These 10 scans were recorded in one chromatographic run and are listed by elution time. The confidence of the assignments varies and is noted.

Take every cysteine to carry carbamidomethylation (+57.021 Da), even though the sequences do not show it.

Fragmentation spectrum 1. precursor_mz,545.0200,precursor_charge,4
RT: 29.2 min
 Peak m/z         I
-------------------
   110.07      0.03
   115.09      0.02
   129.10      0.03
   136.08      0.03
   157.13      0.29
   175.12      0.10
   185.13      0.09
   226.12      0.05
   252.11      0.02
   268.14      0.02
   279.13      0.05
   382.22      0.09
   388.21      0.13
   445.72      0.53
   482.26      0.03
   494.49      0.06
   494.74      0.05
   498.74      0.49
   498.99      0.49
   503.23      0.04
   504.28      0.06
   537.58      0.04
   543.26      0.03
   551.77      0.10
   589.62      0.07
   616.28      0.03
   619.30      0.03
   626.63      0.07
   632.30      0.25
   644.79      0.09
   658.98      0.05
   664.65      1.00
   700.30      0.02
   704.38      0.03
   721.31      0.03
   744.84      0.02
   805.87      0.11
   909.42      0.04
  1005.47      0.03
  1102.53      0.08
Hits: {"ALPQ[Deamidated]RPPQGPEDDRDLSER": 0.80, "ALPQRPPQGPEDDRDLSER as its M+1 isotope": 0.10, "ALPQRPPQ[Deamidated]GPEDDRDLSER": 0.05}
Species: Homo sapiens
Neutral mass: 2176.051 Da
Fragment ions under the best match: 445.72 [y7^2], 157.13 [a2], 388.21 [y6^2], 805.87 [y14^2], 175.12 [y1], 185.13 [b2], 644.79 [y11^2], 589.62 [y15^3], 503.23 [y8^2], 537.58 [y14^3], 616.28 [y10^2], 619.30 [y5], 700.30 [y12-NH3^2]

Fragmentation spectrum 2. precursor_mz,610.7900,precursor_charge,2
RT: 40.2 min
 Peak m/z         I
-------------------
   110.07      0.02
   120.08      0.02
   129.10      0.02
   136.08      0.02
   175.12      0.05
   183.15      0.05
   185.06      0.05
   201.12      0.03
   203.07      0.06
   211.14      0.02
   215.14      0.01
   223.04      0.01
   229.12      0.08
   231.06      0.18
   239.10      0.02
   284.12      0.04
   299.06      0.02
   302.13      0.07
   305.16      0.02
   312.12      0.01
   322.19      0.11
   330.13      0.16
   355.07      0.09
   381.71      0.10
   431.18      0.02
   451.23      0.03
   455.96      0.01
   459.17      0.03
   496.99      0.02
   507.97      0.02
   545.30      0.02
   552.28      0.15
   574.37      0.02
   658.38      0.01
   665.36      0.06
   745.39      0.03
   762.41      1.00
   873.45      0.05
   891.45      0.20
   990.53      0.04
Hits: {"DDVEPITEFR": 0.99}
Explained intensity: 87%
Species: Homo sapiens
Neutral mass: 1219.565 Da
Residues whose order the peaks leave open: none
Fragment ions: 762.41 [y6], 891.45 [y7], 231.06 [b2], 330.13 [b3], 552.28 [y4], 322.19 [y2], 381.71 [y6^2], 229.12 [int VE], 302.13 [a3], 203.07 [a2], 665.36 [y5], 873.45 [y7-H2O], 183.15 [int PI-CO], 175.12 [y1], 990.53 [y8], 459.17 [b4], 201.12 [int VE-CO], 745.39 [y6-NH3], 451.23 [y3], 431.18 [a4], 211.14 [int PI], 305.16 [y2-NH3], 120.08 [Imm-F], 312.12 [b3-H2O], 215.14 [int IT]

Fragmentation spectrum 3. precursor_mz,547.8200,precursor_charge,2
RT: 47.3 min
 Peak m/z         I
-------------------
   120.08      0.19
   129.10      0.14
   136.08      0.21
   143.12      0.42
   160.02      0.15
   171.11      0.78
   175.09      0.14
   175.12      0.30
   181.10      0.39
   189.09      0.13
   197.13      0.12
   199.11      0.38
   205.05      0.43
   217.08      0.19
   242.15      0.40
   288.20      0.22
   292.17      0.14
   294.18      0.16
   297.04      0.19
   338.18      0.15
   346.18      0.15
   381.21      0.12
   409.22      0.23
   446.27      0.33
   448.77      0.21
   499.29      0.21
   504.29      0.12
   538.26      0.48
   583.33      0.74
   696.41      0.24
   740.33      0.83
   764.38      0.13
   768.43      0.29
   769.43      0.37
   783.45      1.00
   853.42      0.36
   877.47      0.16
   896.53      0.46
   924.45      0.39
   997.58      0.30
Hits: {"PTISLHALSR": 0.99}
Explained intensity: 50%
Species: Homo sapiens
Neutral mass: 1093.625 Da
Residues whose order the peaks leave open: A7-S9
Fragment ions: 783.45 [y7], 171.11 [a2], 583.33 [y5], 896.53 [y8], 181.10 [b2-H2O], 199.11 [b2], 446.27 [y4], 997.58 [y9], 175.12 [y1], 696.41 [y6], 409.22 [int SLHA], 448.77 [y8^2], 499.29 [y9^2], 294.18 [b3-H2O], 338.18 [int SLH], 292.17 [y5^2], 381.21 [b4-H2O]

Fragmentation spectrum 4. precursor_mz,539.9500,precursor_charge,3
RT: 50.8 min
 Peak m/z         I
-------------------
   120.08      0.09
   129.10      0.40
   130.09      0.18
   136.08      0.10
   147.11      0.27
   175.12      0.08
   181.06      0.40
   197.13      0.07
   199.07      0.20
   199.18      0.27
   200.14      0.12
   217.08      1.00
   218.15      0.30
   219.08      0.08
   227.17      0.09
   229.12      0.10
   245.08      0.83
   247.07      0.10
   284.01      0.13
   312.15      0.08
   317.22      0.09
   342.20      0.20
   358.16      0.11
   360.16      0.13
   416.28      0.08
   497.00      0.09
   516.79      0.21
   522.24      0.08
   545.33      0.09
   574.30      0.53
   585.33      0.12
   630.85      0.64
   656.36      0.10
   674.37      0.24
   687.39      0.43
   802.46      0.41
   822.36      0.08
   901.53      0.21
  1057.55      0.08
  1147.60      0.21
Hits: {"DEIIDMVKEEVVAK": 0.99}
Explained intensity: 82%
Species: Homo sapiens
Neutral mass: 1616.828 Da
Residues whose order the peaks leave open: D1-E2
Fragment ions: 217.08 [a2], 245.08 [b2], 630.85 [y11^2], 574.30 [y10^2], 687.39 [y12^2], 802.46 [y7], 129.10 [y1-H2O], 218.15 [y2], 147.11 [y1], 199.18 [int II-CO], 674.37 [y6], 1147.60 [y10], 901.53 [y8], 516.79 [y9^2], 342.20 [int IID], 130.09 [y1-NH3], 360.16 [int IDM], 200.14 [y2-H2O], 358.16 [b3], 247.07 [int DM], 229.12 [int ID], 656.36 [y6-H2O], 317.22 [y3], 227.17 [int II], 545.33 [y5], 416.28 [y4], 219.08 [int DM-CO]

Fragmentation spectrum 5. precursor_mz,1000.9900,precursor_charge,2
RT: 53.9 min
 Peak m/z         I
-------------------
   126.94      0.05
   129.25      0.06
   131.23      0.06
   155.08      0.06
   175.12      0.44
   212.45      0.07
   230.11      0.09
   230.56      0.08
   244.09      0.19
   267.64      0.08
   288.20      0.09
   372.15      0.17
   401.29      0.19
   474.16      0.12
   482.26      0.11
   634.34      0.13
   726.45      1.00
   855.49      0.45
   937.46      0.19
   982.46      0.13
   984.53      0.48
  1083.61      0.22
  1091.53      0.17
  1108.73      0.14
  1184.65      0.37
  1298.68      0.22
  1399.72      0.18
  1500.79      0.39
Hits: {"DQQQ[Deamidated]TTNTVEEPLDLIR": 0.95}
Explained intensity: 74%
Species: Homo sapiens
Neutral mass: 1999.965 Da
Residues whose order the peaks leave open: D1-Q2, P12-D14
Fragment ions: 726.45 [y6], 984.53 [y8], 855.49 [y7], 175.12 [y1], 1500.79 [y13], 1184.65 [y10], 1083.61 [y9], 1298.68 [y11], 244.09 [b2], 401.29 [y3], 1399.72 [y12], 372.15 [b3], 288.20 [y2]

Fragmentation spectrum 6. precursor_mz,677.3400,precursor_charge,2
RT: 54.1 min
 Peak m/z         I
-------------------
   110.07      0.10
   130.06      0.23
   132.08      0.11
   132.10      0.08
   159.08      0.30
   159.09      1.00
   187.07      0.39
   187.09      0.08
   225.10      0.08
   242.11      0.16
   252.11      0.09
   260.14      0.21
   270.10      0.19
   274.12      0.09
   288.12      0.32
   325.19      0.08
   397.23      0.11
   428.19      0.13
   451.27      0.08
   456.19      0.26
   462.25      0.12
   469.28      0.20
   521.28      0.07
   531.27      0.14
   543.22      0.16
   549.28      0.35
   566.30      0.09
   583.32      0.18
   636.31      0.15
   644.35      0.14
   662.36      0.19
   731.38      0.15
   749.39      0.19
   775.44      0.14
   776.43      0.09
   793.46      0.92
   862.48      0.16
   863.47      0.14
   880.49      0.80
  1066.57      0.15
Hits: {"DATWSPLNHSLL": 0.99}
Explained intensity: 75%
Species: Homo sapiens
Neutral mass: 1352.665 Da
Residues whose order the peaks leave open: D1-A2, P6-L7, H9-L11
Fragment ions: 159.09 [Imm-W], 793.46 [y7], 880.49 [y8], 187.07 [b2], 549.28 [int PLNHS], 288.12 [b3], 159.08 [a2], 456.19 [b4-H2O], 469.28 [y4], 662.36 [int PLNHSL], 583.32 [y5], 543.22 [b5-H2O], 862.48 [y8-H2O], 1066.57 [y9], 863.47 [y8-NH3], 775.44 [y7-H2O], 462.25 [int PLNH], 397.23 [y7^2], 110.07 [Imm-H], 776.43 [y7-NH3], 252.11 [int NH], 274.12 [int WS], 325.19 [int PLN], 451.27 [y4-H2O], 132.10 [y1]

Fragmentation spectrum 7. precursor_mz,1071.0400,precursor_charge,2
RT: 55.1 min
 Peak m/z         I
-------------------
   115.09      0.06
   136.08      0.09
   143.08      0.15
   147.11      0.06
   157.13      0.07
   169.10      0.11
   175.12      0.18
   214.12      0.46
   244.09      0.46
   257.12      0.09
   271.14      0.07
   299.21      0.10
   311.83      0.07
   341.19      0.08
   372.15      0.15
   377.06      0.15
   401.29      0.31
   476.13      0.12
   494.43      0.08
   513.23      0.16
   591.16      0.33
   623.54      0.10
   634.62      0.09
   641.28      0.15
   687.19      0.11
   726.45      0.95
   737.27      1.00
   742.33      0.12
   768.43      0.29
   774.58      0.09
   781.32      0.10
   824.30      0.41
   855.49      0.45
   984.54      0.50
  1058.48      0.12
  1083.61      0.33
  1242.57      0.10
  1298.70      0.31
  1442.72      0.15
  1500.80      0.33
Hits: {"[Acetyl]-VDQQQTTNTVEEPLDLIR": 0.99}
Explained intensity: 51%
Species: Homo sapiens
Neutral mass: 2140.065 Da
Residues whose order the peaks leave open: V1-Q4, N8-T9, P13-D15
Fragment ions: 726.45 [y6], 984.54 [y8], 244.09 [int DQ], 855.49 [y7], 1500.80 [y13], 1083.61 [y9], 1298.70 [y11], 401.29 [y3], 175.12 [y1], 513.23 [b4], 641.28 [b5], 372.15 [int DQQ], 1058.48 [b9], 742.33 [b6], 257.12 [int QQ]

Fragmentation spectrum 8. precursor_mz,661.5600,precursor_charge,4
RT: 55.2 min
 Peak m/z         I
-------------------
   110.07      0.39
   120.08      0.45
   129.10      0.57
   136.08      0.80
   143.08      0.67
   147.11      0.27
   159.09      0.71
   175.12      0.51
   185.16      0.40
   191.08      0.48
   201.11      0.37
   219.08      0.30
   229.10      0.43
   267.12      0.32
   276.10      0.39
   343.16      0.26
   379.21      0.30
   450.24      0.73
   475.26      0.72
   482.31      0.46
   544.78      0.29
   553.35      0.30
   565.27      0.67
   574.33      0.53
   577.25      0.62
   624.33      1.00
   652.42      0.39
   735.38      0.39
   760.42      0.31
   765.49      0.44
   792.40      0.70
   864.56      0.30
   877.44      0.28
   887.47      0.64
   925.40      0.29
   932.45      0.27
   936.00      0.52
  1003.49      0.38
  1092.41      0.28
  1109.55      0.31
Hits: {"SMGVYDIAFHQDGSLAGTGGLDAFGR as its M+1 isotope": 0.60, "SMGVYDIAFHQ[Deamidated]DGSLAGTGGLDAFGR": 0.30}
The extra dalton could be deamidation or an isotope peak.
Species: Homo sapiens
Neutral mass: 2642.211 Da (M+1 peak)
Fragment ions under the best match: 136.08 [Imm-Y], 450.24 [y4], 792.40 [y8], 565.27 [y5], 175.12 [y1], 191.08 [a2], 120.08 [Imm-F], 735.38 [y7], 110.07 [Imm-H], 276.10 [b3], 1003.49 [y11-H2O], 379.21 [y3], 219.08 [b2], 932.45 [y10-H2O], 343.16 [int GGLD]

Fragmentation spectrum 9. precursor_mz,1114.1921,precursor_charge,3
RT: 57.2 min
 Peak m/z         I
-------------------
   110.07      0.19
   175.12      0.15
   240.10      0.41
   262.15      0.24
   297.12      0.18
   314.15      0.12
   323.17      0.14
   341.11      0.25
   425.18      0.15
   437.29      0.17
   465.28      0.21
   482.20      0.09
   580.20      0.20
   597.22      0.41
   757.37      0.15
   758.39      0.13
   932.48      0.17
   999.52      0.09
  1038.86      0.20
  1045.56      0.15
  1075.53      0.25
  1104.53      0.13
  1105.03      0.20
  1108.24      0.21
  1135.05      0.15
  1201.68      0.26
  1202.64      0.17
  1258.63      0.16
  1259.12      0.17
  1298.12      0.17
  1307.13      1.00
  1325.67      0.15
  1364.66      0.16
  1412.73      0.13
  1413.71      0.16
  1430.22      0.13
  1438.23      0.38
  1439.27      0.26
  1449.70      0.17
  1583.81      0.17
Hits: {"EQGQGDIPTFYTYEEGLSHLTAEGQATLER": 0.60}
Neutral mass: 3339.554 Da
Fragment ions: 1307.13 [y23^2], 597.22 [b6-H2O], 240.10 [b2-H2O], 1075.53 [y10], 110.07 [Imm-H], 297.12 [b3-H2O], 1298.12 [y23-H2O^2], 1449.70 [y26^2], 175.12 [y1], 425.18 [b4-H2O], 757.37 [y7-NH3], 1325.67 [y12], 1412.73 [y13], 314.15 [int QGQ], 482.20 [b5-H2O]

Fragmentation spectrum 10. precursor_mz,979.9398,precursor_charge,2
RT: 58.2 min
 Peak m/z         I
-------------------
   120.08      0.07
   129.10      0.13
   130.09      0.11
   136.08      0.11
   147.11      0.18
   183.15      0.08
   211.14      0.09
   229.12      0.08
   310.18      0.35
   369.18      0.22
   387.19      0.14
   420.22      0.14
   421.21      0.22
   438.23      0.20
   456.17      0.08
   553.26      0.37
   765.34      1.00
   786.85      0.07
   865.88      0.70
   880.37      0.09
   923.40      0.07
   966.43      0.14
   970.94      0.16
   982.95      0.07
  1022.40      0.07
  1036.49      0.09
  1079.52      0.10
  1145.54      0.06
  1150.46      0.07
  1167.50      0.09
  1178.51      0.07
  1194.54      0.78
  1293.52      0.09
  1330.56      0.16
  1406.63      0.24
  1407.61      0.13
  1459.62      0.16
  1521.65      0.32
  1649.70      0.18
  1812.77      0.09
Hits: {"LDGTIEYMRDPDDQYK": 0.98}
Explained intensity: 86%
Species: Homo sapiens
Neutral mass: 1957.865 Da
Residues whose order the peaks leave open: L1-D2, G3-T4, M8-R9, P11-D12
Fragment ions: 765.34 [y6], 1194.54 [b10], 865.88 [y14^2], 553.26 [y4], 310.18 [y2], 1521.65 [b13], 1406.63 [b12], 369.18 [b4-H2O], 421.21 [y3-NH3], 438.23 [y3], 147.11 [y1], 1649.70 [b14], 970.94 [p-H2O^2], 1330.56 [y10], 1459.62 [y11], 387.19 [b4], 420.22 [y3-H2O], 129.10 [y1-H2O], 130.09 [y1-NH3], 136.08 [Imm-Y], 1079.52 [b9], 880.37 [y7], 1812.77 [b15], 1167.50 [y9], 229.12 [b2], 456.17 [int PDDQ], 786.85 [y12^2]

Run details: The sample was obtained from Homo sapiens. Peptides were fragmented with HCD.